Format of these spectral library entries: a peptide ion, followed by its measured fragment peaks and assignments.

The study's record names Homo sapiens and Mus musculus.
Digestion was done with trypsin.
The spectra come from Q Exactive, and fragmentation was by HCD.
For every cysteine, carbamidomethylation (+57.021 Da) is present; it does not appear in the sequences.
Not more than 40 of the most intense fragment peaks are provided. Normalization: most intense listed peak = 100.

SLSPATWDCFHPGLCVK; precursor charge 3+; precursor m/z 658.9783
MZ 136.0758 INT 65
MZ 145.0973 INT 17 int(AT-CO)
MZ 147.1130 INT 28 y1
MZ 157.0973 INT 15 int(SP-CO)
MZ 159.0918 INT 19 imm W
MZ 169.0975 INT 20 int(PA)
MZ 173.0933 INT 16 int(AT)
MZ 173.1288 INT 100 a2
MZ 175.1192 INT 31
MZ 183.1495 INT 21
MZ 185.0923 INT 25 int(SP)
MZ 185.1648 INT 37
MZ 197.1291 INT 19
MZ 201.1234 INT 73 b2
MZ 213.1599 INT 18
MZ 214.1551 INT 16
MZ 229.1186 INT 14
MZ 242.1497 INT 24
MZ 270.1449 INT 15 b3-H2O
MZ 292.1296 INT 19
MZ 545.2867 INT 17
MZ 563.2594 INT 18 y14^3
MZ 563.5959 INT 21 y14^3 13C
MZ 589.2960 INT 42
MZ 591.2735 INT 20
MZ 673.3721 INT 78 y6
MZ 709.8259 INT 16 y11^2
MZ 710.3157 INT 14
MZ 760.3448 INT 38 y12^2
MZ 795.8665 INT 23 y13^2
MZ 810.4320 INT 16 y7
MZ 833.4235 INT 25
MZ 844.3919 INT 21 y14^2
MZ 879.4384 INT 17
MZ 888.4108 INT 16
MZ 889.9653 INT 19
MZ 974.5079 INT 29
MZ 1035.5319 INT 14
MZ 1089.5535 INT 14
MZ 1232.5543 INT 16 y10
Est. probability: 0.99

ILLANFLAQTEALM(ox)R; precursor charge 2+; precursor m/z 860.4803
MZ 120.0812 INT 60 imm F
MZ 129.1023 INT 34
MZ 136.0760 INT 41
MZ 147.1131 INT 20
MZ 157.1338 INT 20 int(LA-CO)
MZ 175.1193 INT 41 y1
MZ 185.1288 INT 37 int(LA)
MZ 187.1434 INT 23
MZ 199.1806 INT 58 a2
MZ 201.1235 INT 17
MZ 215.1395 INT 18
MZ 225.1971 INT 19
MZ 227.1753 INT 100 b2
MZ 253.1900 INT 22
MZ 268.1653 INT 48
MZ 286.1764 INT 30
MZ 299.1721 INT 17 int(LAN)
MZ 340.2600 INT 43 b3
MZ 367.2338 INT 19
MZ 446.2398 INT 21 int(LANF)
MZ 508.3179 INT 22 b5-NH3
MZ 542.2968 INT 21
MZ 559.3268 INT 22
MZ 635.3192 INT 20 y5
MZ 668.3185 INT 21
MZ 736.3671 INT 28 y6
MZ 800.4254 INT 18 y7-CH4SO
MZ 864.4240 INT 40 y7
MZ 871.4641 INT 51 y8-CH4SO
MZ 935.4616 INT 88 y8
MZ 945.5126 INT 17
MZ 984.5479 INT 42 y9-CH4SO
MZ 1048.5461 INT 64 y9
MZ 1131.6093 INT 20
MZ 1195.6233 INT 24 y10
MZ 1196.6095 INT 18
MZ 1245.6627 INT 29 y11-CH4SO
MZ 1309.6588 INT 34 y11
MZ 1335.6292 INT 53
MZ 1380.7072 INT 25 y12
Est. probability: 0.99

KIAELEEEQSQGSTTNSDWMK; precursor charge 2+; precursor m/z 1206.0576
MZ 278.1524 INT 35 y2
MZ 313.2226 INT 20 b3
MZ 314.1716 INT 24 int(IAE)
MZ 442.2655 INT 27 b4
MZ 443.2127 INT 22 int(AELE)
MZ 464.2326 INT 81 y3
MZ 527.3550 INT 21 a5
MZ 555.3508 INT 32 b5
MZ 579.2588 INT 21 y4
MZ 666.2886 INT 39 y5
MZ 684.3928 INT 47 b6
MZ 780.3353 INT 33 y6
MZ 813.4340 INT 42 b7
MZ 881.3806 INT 28 y7
MZ 942.4773 INT 42 b8
MZ 982.4311 INT 41 y8
MZ 1069.4609 INT 27 y9
MZ 1070.5348 INT 48 b9
MZ 1109.4969 INT 19
MZ 1126.4835 INT 100 y10
MZ 1157.5743 INT 25 b10
MZ 1188.5327 INT 21
MZ 1197.0586 INT 46 parent-H2O^2
MZ 1208.0343 INT 34
MZ 1237.5161 INT 21 y11-NH3
MZ 1254.5438 INT 28 y11
MZ 1285.6293 INT 42 b11
MZ 1341.5789 INT 79 y12
MZ 1452.6006 INT 22 y13-NH3
MZ 1469.6266 INT 28 y13
MZ 1470.6415 INT 33 y13 13C
MZ 1598.6691 INT 49 y14
MZ 1727.7202 INT 42 y15
MZ 1856.7653 INT 45 y16
MZ 1858.7944 INT 21
MZ 1947.9011 INT 28
MZ 1948.8625 INT 37
MZ 1949.8358 INT 21
MZ 1969.8452 INT 25 y17
MZ 2169.8862 INT 18
Est. probability: 0.99